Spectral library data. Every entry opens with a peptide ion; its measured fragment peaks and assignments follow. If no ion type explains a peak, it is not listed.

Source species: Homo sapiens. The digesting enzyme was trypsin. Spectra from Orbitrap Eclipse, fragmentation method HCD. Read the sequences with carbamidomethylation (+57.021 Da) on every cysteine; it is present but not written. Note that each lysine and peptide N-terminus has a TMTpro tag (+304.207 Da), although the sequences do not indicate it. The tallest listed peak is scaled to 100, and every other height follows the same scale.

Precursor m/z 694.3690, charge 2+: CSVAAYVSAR
136.075 41 immonium Y
158.092 26 y1-NH3
175.119 82 y1
306.145 16 internal-AAY
316.161 34 y3-NH3
333.188 19 y3
465.245 19 b1
552.277 31 b2
623.350 23 a3
651.345 48 b3
666.356 17 y6
722.381 28 b4
737.394 28 y7
793.419 100 b5
836.462 25 y8
923.493 41 y9
956.483 28 b6
Chance of being right: 0.99

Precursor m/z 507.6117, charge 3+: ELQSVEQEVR
158.092 4 y1-NH3
159.112 11 internal-SV-CO
175.118 23 y1
187.107 3 internal-SV
240.097 10 internal-EQ-H2O
257.159 5 y2-NH3
258.107 6 internal-EQ
274.186 29 y2
305.213 21 tag ion
403.228 13 y3
406.260 31 a1
434.255 100 b1
513.276 5 y4-H2O
514.260 8 y4-NH3
519.344 10 a2
529.328 6 b2-H2O
531.286 38 y4
547.339 68 b2
642.318 16 y5-H2O
643.304 4 y5-NH3
647.402 3 a3
660.328 81 y5
675.396 24 b3
734.433 3 a4
744.418 25 b4-H2O
759.396 23 y6
762.428 18 b4
828.417 4 y7-H2O
846.427 51 y7
957.457 5 y8-NH3
Chance of being right: 0.99